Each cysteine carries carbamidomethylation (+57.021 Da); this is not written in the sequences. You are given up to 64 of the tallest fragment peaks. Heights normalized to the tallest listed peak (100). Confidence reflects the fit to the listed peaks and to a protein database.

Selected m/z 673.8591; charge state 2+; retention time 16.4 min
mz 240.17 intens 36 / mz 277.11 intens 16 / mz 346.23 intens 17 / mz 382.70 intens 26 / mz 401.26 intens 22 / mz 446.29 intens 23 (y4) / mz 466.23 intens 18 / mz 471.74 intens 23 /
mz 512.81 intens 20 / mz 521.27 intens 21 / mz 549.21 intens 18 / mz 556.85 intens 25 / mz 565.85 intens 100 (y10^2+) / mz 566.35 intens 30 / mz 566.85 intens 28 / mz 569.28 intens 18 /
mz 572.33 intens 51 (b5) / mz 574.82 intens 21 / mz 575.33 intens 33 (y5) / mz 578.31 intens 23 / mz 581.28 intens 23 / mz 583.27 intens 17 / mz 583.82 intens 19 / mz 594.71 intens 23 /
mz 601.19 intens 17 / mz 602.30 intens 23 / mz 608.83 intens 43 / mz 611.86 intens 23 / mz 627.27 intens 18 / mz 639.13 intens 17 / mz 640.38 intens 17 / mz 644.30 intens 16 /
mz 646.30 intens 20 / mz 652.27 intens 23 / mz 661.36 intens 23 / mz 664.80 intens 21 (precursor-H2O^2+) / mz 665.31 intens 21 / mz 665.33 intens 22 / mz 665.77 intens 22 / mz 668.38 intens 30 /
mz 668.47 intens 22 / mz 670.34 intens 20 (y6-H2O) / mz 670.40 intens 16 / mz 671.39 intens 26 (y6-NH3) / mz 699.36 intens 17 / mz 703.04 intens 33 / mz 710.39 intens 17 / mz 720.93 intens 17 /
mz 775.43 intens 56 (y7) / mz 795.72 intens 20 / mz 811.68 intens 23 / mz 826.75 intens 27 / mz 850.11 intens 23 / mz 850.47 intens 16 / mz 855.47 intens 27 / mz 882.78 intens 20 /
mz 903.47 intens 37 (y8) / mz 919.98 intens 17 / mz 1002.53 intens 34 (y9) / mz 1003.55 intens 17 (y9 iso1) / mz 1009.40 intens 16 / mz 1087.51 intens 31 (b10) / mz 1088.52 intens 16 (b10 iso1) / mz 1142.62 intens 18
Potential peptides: {"SEKVQSLEGEKL": 0.98}
Modified residues: none | Intensity explained: 30% | Bonds covered: 7 of 11 | Protein: Microtubule-associated protein 1B (MAP1B, P46821) | Protein positions: 1767-1778 | Organism: Homo sapiens | Observed mass: 1345.704 Da | Order not fixed by the main ion series: S1-E2, S6-L7, G9-E10, K11-L12

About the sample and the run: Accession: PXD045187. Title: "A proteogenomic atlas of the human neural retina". Sample organism: Homo sapiens. Protease: chymotrypsin. Spectra from timsTOF Pro 2. MS2 resolution: low (0.5 m/z tolerance).